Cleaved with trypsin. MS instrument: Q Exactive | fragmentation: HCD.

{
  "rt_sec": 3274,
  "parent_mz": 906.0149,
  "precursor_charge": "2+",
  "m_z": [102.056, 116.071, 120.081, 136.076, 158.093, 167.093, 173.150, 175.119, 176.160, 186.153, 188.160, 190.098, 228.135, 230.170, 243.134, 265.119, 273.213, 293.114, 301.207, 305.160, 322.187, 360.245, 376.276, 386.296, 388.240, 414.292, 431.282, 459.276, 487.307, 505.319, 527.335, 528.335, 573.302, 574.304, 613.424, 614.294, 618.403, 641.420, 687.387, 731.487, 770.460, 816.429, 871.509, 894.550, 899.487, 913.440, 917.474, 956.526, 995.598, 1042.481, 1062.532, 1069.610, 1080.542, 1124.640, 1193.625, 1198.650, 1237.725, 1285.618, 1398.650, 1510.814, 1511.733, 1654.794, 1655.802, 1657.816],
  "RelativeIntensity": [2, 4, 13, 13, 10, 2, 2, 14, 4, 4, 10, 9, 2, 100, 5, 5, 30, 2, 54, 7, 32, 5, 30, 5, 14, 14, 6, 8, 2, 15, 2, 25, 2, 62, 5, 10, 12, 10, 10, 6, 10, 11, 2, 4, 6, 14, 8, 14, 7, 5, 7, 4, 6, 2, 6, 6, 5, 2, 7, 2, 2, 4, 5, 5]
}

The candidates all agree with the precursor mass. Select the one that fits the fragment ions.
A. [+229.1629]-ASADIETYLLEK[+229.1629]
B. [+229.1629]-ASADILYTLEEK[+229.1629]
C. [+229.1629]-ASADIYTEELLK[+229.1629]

Answer: A

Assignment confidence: 99%
Fragment ions: 230.170 -> cleaved tag, 574.304 -> b4, 301.207 -> b1, 273.213 -> a1, 376.276 -> y1, 505.319 -> y2, 388.240 -> b2, 136.076 -> imm(Y), 618.403 -> y3, 816.429 -> b6, 687.387 -> b5, 917.474 -> b7, 459.276 -> b3, 1062.532 -> b8-H2O, 995.598 -> y6, 731.487 -> y4, 1080.542 -> b8, 1193.625 -> b9, 431.282 -> a3, 243.134 -> internal-IE, 265.119 -> internal-TY, 360.245 -> a2, 1237.725 -> y8, 894.550 -> y5, 487.307 -> y2-H2O, 1124.640 -> y7, 1510.814 -> y11, 102.056 -> imm(E)